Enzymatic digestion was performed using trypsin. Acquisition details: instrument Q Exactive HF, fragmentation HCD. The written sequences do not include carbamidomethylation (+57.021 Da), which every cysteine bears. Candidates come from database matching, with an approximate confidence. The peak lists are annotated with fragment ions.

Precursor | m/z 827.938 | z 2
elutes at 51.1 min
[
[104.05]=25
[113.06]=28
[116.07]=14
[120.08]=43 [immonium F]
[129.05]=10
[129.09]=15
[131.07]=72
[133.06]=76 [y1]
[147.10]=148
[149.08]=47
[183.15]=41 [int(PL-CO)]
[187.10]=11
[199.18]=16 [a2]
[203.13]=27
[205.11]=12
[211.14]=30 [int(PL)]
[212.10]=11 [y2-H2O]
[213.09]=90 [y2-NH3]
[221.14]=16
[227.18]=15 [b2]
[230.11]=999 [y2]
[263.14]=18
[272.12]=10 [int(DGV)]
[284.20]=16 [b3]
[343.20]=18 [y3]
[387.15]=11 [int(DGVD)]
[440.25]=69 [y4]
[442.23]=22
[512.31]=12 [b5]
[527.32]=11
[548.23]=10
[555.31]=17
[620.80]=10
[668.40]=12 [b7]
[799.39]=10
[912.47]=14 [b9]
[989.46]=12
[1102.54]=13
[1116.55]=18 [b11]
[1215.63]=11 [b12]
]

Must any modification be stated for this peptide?
None.

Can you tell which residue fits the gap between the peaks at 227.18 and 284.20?
The interval measures 57.02 and matches glycine (G), residue mass 57.02.

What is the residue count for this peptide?
A total of 16 residues.

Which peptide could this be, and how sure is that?
LLGIDGVDEFGVPLPN
ID confidence: 0.99

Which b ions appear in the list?
b2, b3, b5, b7, b9, b11 and b12.

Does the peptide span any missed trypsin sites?
Zero.

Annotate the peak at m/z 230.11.
What appears at m/z 230.11 is y2, namely the last 2 residues (PN), charge 1+.